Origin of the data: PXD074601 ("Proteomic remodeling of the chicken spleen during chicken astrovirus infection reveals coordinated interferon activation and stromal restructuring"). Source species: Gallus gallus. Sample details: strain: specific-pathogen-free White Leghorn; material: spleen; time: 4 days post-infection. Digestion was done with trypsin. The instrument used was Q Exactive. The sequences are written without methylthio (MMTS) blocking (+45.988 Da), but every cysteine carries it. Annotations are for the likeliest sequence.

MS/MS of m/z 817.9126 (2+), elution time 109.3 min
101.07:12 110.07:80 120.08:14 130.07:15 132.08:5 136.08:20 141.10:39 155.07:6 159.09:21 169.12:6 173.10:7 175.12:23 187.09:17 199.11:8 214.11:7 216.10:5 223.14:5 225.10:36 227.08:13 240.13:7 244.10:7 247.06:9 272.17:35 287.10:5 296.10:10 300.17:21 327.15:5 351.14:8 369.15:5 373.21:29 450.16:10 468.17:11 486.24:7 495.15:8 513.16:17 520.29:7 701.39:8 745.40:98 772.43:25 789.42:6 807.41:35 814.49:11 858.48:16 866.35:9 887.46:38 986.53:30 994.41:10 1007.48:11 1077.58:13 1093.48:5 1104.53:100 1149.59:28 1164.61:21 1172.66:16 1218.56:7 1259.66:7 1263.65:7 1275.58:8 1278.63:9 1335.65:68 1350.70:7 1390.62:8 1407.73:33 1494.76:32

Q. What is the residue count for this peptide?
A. 14 residues in total.

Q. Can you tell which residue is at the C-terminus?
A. Arginine, R.

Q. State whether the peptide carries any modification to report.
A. Negative.

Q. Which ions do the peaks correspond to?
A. 175.12 y1; 272.17 y2; 701.39 y6; 772.43 y7; 887.46 y8; 986.53 y9; 1149.59 y10; 1278.63 y11; 1335.65 y12; 300.17 b2; 136.08 immonium Y; 159.09 immonium W

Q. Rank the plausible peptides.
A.
1. LWGEYVDATNLTPR | 0.99